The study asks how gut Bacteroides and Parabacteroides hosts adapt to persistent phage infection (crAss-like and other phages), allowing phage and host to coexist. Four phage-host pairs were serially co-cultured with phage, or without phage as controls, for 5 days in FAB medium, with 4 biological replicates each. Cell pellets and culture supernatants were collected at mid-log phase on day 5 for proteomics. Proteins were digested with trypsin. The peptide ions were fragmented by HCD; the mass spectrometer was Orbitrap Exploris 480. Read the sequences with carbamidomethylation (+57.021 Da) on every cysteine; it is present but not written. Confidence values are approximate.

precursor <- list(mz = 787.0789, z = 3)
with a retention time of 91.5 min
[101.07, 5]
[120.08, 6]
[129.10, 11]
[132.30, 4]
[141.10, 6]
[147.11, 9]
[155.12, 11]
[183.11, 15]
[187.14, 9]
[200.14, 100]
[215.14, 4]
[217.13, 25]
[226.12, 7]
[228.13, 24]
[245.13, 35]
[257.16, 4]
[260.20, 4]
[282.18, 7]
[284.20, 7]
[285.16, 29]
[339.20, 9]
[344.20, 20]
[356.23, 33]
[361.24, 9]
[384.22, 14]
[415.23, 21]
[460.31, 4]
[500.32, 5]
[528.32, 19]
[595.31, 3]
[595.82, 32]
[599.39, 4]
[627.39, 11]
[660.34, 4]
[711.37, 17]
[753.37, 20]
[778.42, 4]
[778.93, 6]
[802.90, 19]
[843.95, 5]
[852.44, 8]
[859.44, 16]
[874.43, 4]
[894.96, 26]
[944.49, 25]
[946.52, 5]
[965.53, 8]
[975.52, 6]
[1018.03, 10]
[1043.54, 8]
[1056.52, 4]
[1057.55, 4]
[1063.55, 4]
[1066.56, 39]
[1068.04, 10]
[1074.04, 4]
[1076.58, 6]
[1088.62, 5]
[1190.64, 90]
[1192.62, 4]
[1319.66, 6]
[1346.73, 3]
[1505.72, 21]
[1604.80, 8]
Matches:
* NIPFVALVGENEMNENKVTLK (almost certain)
Modifications: none; Error: -4.4 ppm; Intensity explained: 52%; Backbone bonds with an ion: 13 of 20; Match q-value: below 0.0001; Organism: Bacteroides intestinalis; Precursor neutral mass: 2358.215 Da
Peak annotations: 147.11 is y1, 260.20 is y2, 361.24 is y3, 460.31 is y4, 1076.58 is y9, 1319.66 is y11, 660.34 is y11^2+, 1505.72 is y13, 753.37 is y13^2+, 1604.80 is y14, 802.90 is y14^2+, 859.44 is y15^2+, 894.96 is y16^2+, 944.49 is y17^2+, 1018.03 is y18^2+, 1066.56 is y19^2+, 711.37 is y19^3+, 228.13 is b2, 129.10 is y1-18, 1057.55 is y19-18^2+, 200.14 is a2, 284.20 is VAL internal, 344.20 is PFV internal, 415.23 is PFVA internal, 528.32 is PFVAL internal, 627.39 is PFVALV internal, 120.08 is immonium F